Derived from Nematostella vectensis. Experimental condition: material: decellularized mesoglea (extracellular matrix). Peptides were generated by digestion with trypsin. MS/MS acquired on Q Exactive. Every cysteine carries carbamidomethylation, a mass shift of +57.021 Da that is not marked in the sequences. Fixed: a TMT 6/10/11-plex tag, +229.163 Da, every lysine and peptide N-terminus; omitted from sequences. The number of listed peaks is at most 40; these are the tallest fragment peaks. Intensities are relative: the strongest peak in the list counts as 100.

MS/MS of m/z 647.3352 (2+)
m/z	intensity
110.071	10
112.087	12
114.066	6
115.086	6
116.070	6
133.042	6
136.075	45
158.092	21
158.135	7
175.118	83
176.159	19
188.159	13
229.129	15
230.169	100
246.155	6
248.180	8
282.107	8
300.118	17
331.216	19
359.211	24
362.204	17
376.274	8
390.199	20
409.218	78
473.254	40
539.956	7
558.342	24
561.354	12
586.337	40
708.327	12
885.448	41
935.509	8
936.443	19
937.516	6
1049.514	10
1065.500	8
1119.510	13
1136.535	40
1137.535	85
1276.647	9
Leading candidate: ENLPSDYAR (prob. 99%)
Modified residues: only the fixed ones
Monoisotopic mass: 1292.6564 Da
Precursor error: -0.4 ppm
Share of listed intensity explained: 63%
Protein match: Pre-rRNA-processing protein TSR1 homolog (NEMVEDRAFT_v1g170367, A7SGF5)
Location: 517-525
Residues the ladder does not order: P4-D6
Fragment assignments: 175.118 [y1], 246.155 [y2], 409.218 [y3], 708.327 [y6], 359.211 [b1], 473.254 [b2], 586.337 [b3], 885.448 [b6], 158.092 [y1-NH3], 229.129 [y2-NH3], 331.216 [a1], 558.342 [a3], 282.107 [int(PSD-H2O)], 300.118 [int(PSD)], 112.087 [R-NH3 immonium], 136.075 [Y immonium], 230.169 [whole tag]